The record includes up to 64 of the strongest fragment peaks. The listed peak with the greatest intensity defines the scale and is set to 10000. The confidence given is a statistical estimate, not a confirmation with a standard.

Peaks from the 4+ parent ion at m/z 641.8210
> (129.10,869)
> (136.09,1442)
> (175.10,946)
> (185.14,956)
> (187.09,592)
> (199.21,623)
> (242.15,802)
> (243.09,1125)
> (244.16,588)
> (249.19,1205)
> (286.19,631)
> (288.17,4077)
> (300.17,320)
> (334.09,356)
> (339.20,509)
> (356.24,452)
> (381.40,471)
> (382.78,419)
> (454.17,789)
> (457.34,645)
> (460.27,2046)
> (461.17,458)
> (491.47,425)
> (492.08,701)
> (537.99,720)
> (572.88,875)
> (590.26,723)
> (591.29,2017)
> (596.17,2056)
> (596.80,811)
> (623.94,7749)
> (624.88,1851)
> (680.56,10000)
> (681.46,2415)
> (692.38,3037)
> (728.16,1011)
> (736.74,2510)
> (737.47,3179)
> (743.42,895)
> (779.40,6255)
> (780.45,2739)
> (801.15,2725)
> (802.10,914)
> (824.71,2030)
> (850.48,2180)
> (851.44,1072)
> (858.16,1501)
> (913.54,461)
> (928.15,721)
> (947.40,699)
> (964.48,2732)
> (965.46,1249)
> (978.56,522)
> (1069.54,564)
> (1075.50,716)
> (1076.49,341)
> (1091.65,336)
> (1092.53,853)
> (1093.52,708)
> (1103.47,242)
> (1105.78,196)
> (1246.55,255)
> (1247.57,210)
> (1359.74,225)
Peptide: REKPSPSMFGELLQNASTMGDLR [secure]
Modifications: none
Mass error: +1.0 ppm
Explained intensity: 70%
Backbone bonds with an ion: 13 of 22
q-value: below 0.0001
Source protein: Ubiquitin carboxyl-terminal hydrolase 54 (Usp54, Q8BL06)
Residues: 201-223
Organism: Mus musculus
Residues the ladder does not order: R1-E2, K3-M8, F9-E11, G20-D21
Peaks accounted for:
a1	129.10
y1	175.10
b2	286.19
y2	288.17
b8(2+)	457.34
y4	460.27
y4 isotope	461.17
y5	591.29
b16(3+)	596.17
b11(2+)	623.94
b12(2+)	680.56
y6	692.38
b13-H2O(2+)	728.16
b13(2+)	736.74
y7	779.40
y7 isotope	780.45
b14(2+)	801.15
y8	850.48
y8 isotope	851.44
b15(2+)	858.16
b8	913.54
b17-H2O(2+)	928.15
y9-NH3	947.40
y9	964.48
y9 isotope	965.46
b18-H2O(2+)	978.56
y10-NH3	1075.50
y10-NH3 isotope	1076.49
y10	1092.53
y10 isotope	1093.52
b11	1246.55
b11 isotope	1247.57
b12	1359.74

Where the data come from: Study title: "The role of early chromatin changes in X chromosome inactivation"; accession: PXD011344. The sample derives from Mus musculus. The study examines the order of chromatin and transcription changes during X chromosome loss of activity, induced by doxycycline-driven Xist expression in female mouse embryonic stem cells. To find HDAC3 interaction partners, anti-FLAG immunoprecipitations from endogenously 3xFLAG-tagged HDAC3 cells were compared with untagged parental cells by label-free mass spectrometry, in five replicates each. Recorded for this sample: strain: TX1072 female embryonic stem cell line or derived clone; material: embryonic stem cell nuclear extract; extract: anti-FLAG immunoprecipitation, on-bead digest. The protease here was trypsin. Acquisition details: instrument Orbitrap Fusion, fragmentation HCD. Expect fragment mass errors of up to 0.5 m/z.